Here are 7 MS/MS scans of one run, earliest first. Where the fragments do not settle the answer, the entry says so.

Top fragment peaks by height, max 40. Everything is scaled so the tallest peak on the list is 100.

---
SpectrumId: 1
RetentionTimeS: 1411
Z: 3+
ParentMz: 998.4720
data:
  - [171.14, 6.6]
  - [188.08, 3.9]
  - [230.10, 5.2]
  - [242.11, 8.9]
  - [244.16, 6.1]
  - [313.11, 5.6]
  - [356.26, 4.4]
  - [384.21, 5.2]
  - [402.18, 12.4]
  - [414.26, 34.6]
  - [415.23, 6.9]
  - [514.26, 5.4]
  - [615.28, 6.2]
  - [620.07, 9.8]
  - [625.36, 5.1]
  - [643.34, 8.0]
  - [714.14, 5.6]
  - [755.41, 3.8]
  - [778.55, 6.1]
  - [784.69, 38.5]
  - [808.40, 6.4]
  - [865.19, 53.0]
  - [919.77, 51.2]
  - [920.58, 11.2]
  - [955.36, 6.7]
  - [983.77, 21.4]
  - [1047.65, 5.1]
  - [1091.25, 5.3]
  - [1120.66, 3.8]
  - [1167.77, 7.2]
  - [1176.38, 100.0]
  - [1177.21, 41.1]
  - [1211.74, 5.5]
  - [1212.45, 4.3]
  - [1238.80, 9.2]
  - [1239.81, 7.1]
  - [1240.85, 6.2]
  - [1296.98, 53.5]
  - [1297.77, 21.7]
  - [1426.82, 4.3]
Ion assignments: 244.16 is y2 | 313.11 is b4-18 | 384.21 is b5-18 | 402.18 is b5 | 414.26 is y4 | 415.23 is y4 13C | 615.28 is a8 | 620.07 is y13(2+) | 625.36 is b8-18 | 643.34 is b8 | 784.69 is b18(2+) or y25(3+) | 808.40 is y26(3+) | 865.19 is y28(3+) | 919.77 is y19(2+) | 983.77 is y21(2+) | 1047.65 is y22(2+) | 1091.25 is y23(2+) | 1176.38 is y25(2+) | 1211.74 is y26(2+) | 1238.80 is y13 | 1239.81 is y13 13C | 1296.98 is y28(2+) | 1426.82 is y15
Shortlist:
1) GDTGAP(+15.99)GAP(+15.99)GSQGAP(+15.99)GLQGMP(+15.99)GERGAAGLP(+15.99)GPK 0.35

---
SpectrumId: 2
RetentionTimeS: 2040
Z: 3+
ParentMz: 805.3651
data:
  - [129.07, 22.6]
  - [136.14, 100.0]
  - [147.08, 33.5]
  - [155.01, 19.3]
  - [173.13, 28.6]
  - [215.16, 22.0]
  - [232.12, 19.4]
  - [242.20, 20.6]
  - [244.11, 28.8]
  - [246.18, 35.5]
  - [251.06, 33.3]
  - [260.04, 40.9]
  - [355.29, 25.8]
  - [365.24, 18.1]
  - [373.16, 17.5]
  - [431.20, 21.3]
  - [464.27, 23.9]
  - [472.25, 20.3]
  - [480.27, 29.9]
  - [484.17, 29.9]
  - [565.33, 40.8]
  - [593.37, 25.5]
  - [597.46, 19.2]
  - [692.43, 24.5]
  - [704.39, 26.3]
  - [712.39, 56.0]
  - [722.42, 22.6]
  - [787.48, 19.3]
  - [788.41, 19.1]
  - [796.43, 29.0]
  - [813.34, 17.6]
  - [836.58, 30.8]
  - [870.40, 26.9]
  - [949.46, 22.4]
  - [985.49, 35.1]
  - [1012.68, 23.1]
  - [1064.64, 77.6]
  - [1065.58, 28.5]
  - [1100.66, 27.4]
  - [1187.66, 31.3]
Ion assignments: 129.07 is y1-18 | 136.14 is Imm-Y | 147.08 is y1 | 155.01 is b2-18 | 173.13 is b2 | 232.12 is a3 | 242.20 is b3-18 | 246.18 is y2 | 260.04 is b3 | 355.29 is b4-18 | 373.16 is b4 | 464.27 is y4 | 472.25 is b5 | 565.33 is y5 | 704.39 is b7-18 | 712.39 is y6 | 722.42 is b7 | 796.43 is y7-17 | 813.34 is y7 | 836.58 is b8 | 870.40 is y8 | 949.46 is b9 | 985.49 is y9 | 1012.68 is y18-18(2+) | 1064.64 is b10 | 1065.58 is b10 13C | 1100.66 is y10 | 1187.66 is y11
Shortlist:
1) DGSIVIHNLDYSDN(+0.98)GTFTCDVK 0.98
PTMs: deamidation on N14
Backbone bonds with an ion: 18 of 21

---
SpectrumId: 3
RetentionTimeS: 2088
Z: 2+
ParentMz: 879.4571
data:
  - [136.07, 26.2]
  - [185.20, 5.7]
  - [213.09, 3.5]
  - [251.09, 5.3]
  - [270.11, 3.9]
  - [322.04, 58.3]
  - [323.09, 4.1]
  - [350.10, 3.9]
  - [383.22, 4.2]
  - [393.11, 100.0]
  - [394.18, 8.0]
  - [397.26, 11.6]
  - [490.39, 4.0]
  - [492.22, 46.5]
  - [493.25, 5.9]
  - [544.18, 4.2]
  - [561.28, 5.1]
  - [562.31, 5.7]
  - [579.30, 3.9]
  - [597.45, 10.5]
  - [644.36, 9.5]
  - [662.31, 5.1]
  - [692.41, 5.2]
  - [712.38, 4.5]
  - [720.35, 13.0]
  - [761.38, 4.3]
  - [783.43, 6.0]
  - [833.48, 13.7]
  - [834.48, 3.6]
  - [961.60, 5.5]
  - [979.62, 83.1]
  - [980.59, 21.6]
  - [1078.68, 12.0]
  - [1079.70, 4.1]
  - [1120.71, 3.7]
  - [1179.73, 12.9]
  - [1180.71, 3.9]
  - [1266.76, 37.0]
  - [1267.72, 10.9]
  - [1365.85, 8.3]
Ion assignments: 136.07 is Imm-Y | 322.04 is b2 | 393.11 is b3 | 394.18 is b3 13C | 397.26 is y3 | 490.39 is y9(2+) | 492.22 is b4 | 493.25 is b4 13C | 561.28 is b5-18 | 562.31 is b5-17 | 579.30 is b5 | 597.45 is y5 | 662.31 is b6-18 | 712.38 is y6 | 761.38 is b7-18 | 783.43 is y7 | 961.60 is y9-18 | 979.62 is y9 | 980.59 is y9 13C | 1078.68 is y10 | 1079.70 is y10 13C | 1179.73 is y11 | 1180.71 is y11 13C | 1266.76 is y12 | 1267.72 is y12 13C | 1365.85 is y13
Shortlist:
1) (+43.01)-DYAVSTVPVADSLHLK 0.85
PTMs: carbamylation on the N-terminus
Backbone bonds with an ion: 10 of 15

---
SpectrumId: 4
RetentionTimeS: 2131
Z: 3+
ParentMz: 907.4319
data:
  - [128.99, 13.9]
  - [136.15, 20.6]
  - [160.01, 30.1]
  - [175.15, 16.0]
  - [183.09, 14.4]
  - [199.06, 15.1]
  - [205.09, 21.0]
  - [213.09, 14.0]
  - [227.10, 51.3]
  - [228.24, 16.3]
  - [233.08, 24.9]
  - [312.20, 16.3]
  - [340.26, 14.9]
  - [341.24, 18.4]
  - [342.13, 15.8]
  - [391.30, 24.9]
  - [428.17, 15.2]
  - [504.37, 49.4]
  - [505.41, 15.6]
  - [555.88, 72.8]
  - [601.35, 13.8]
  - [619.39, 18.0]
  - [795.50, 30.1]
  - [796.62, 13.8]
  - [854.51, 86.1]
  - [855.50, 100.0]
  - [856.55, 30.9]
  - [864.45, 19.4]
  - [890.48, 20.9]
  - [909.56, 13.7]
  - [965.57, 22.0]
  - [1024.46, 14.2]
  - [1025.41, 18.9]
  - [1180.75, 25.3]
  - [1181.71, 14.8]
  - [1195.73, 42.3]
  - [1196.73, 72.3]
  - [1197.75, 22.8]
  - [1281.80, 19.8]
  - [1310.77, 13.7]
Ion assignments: 136.15 is Imm-Y | 205.09 is a2 | 233.08 is b2 | 312.20 is b3-18 | 428.17 is y12(3+) | 504.37 is y4 | 505.41 is y4 13C | 619.39 is b6-18 | 795.50 is y7 | 796.62 is y7 13C | 909.56 is y8 | 1024.46 is y9 | 1180.75 is y11 | 1181.71 is y11 13C | 1195.73 is y22(2+) | 1281.80 is y12 | 1310.77 is b12
Shortlist:
1) MTPSGYTLDQCIQTGVDNPGHPFIK at M+1 0.85
PTMs: none
Backbone bonds with an ion: 9 of 24

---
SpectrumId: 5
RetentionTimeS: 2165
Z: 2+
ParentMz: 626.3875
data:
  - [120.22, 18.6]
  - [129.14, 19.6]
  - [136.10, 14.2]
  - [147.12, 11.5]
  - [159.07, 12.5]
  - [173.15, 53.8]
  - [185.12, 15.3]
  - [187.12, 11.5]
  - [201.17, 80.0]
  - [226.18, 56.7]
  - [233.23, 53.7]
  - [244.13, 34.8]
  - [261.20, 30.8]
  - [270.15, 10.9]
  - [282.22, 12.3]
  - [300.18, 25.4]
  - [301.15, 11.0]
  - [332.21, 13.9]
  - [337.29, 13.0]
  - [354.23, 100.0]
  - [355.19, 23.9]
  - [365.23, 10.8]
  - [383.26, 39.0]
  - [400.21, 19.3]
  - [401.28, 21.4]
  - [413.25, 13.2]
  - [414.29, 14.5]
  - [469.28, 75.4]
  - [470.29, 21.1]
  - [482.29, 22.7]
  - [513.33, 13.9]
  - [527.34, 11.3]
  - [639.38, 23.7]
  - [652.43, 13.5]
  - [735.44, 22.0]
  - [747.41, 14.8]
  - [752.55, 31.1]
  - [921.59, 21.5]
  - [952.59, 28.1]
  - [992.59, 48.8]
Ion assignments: 173.15 is a2 | 201.17 is b2 | 226.18 is y2-18 | 244.13 is y2 | 282.22 is b3-18 | 300.18 is b3 | 354.23 is y3-18 | 383.26 is b4-18 | 401.28 is b4 | 469.28 is y4 | 470.29 is y4 13C | 482.29 is b5-18 | 639.38 is y6 | 652.43 is b7-18 | 735.44 is y7-17 | 752.55 is y7 | 952.59 is y9
Shortlist:
1) SLVTVLGIPQKP 0.99
PTMs: none
Backbone bonds with an ion: 7 of 11

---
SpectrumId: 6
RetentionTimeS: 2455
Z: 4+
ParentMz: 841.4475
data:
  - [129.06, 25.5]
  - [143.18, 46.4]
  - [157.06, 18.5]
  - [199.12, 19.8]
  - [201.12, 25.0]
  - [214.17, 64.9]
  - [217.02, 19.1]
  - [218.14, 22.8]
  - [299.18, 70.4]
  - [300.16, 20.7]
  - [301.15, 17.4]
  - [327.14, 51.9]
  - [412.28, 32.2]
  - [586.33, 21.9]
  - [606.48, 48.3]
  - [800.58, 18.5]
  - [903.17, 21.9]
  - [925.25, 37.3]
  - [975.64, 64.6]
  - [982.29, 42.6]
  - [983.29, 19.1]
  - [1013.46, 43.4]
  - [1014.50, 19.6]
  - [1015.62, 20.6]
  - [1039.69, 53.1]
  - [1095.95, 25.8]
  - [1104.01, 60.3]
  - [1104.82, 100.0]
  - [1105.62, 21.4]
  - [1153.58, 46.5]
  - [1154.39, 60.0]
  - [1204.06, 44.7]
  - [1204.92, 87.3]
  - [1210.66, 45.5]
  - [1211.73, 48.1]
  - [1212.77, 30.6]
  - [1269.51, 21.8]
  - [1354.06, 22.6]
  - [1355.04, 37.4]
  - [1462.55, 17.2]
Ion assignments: 129.06 is a2 or y1-18 | 157.06 is b2 | 201.12 is y2-17 | 214.17 is b3 | 218.14 is y2 | 327.14 is b4 | 586.33 is y5 | 606.48 is y11(2+) | 800.58 is y7 | 903.17 is y25(3+) | 925.25 is y17(2+) | 975.64 is y27(3+) | 982.29 is y18(2+) | 1015.62 is y9 | 1039.69 is y19(2+) | 1104.01 is y20(2+) | 1153.58 is y21(2+) | 1204.06 is y22(2+) | 1211.73 is y11 | 1212.77 is y11 13C | 1354.06 is y25(2+) | 1462.55 is y27(2+)
Shortlist:
1) GVGIISEGNETVEDIAARLNIPVSQVN(+0.98)PRDAK 0.75
2) GVGIISEGNETVEDIAARLNIPVSQ(+0.98)VNPRDAK 0.10
Positional isomers that this scan does not fully resolve.

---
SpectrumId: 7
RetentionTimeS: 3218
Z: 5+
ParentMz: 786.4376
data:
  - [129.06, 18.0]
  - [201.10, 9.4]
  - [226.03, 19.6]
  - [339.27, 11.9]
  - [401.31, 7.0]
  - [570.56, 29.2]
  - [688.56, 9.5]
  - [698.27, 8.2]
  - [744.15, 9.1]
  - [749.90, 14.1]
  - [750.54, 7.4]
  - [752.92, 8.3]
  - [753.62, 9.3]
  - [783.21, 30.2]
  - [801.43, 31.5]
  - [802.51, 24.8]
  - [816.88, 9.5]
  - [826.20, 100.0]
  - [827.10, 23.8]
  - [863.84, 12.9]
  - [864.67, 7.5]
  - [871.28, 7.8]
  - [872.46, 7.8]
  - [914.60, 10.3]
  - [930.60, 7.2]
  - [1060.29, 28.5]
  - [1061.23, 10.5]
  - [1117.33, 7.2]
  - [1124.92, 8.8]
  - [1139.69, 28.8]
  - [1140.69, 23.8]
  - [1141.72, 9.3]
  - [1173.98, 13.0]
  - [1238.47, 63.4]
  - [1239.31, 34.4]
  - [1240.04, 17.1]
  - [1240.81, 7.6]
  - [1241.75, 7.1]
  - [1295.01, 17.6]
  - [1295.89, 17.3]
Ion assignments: 129.06 is y1-18 | 201.10 is a2 | 339.27 is b3-18 | 401.31 is y7(2+) | 570.56 is y10(2+) | 688.56 is b14(2+) or b20(3+) | 749.90 is b22(3+) | 752.92 is b15(2+) | 801.43 is y7 | 826.20 is b24(3+) | 863.84 is b25(3+) | 914.60 is y8 | 930.60 is b27(3+) | 1139.69 is y10 | 1140.69 is y10 13C | 1173.98 is b23(2+) | 1238.47 is b24(2+) | 1295.01 is b25(2+)
Shortlist:
1) VEKPEGPRVAVGVGEVGFRVPSVEIVTPQLPTVEVEK at M+1 0.90
PTMs: none
Backbone bonds with an ion: 8 of 36

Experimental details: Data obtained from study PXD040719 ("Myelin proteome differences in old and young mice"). The sample comes from Mus musculus. Sample conditions: strain: C57BL/6J; material: sciatic nerve myelin fraction (pooled nerves); extract: myelin isolated by sucrose gradient ultracentrifugation. Proteolysis was carried out with trypsin. Fragment spectra were generated by HCD and measured on Orbitrap Fusion Lumos. Expect fragment mass errors of up to 0.5 m/z.